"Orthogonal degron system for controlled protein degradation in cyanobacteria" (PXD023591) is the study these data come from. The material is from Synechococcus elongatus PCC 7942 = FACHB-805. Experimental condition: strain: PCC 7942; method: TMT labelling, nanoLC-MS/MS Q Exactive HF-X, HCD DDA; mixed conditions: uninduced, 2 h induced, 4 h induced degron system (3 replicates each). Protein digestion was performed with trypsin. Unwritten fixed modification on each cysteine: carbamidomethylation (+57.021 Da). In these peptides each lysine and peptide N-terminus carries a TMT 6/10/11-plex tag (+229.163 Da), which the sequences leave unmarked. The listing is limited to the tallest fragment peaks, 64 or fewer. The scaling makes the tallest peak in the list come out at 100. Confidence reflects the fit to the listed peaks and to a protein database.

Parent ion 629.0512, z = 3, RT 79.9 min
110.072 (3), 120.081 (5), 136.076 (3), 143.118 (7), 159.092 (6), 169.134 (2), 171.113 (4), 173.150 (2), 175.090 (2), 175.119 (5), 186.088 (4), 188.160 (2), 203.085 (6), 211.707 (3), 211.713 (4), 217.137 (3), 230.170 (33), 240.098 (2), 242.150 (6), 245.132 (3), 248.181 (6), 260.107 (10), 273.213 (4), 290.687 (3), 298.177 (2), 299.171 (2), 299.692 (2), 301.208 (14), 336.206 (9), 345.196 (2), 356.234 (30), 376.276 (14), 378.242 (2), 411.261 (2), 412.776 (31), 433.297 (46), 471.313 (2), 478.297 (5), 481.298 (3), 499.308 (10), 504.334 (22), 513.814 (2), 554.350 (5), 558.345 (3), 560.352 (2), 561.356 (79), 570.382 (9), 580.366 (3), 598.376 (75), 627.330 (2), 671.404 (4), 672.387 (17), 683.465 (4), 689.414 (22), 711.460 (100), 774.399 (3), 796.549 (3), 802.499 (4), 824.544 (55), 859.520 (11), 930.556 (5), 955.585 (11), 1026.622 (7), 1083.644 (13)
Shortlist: {"APTVILMAGLQGAGK": "99%"}
PTMs: only the fixed ones
Bonds covered: 13 of 14
Fragment annotation:
711.460: b5
561.356: y4
598.376: b4
824.544: b6
433.297: y2
230.170: whole tag
504.334: y3
689.414: y5
672.387: y5-NH3
376.276: y1
301.208: b1
1083.644: b9
859.520: y7
955.585: b7
260.107: int. MAG
499.308: b3
570.382: a4
1026.622: b8
143.118: int. GL-CO
242.150: int. LQ
203.085: int. MA
930.556: y8
683.465: a5
802.499: y6
273.213: a1
186.088: int. QG
171.113: int. GL
481.298: b3-H2O
245.132: int. LM
580.366: b4-H2O
796.549: a6
217.137: int. LM-CO
299.171: int. GLQ
175.090: int. MA-CO
411.261: int. PTVI
471.313: a3
298.177: int. PTV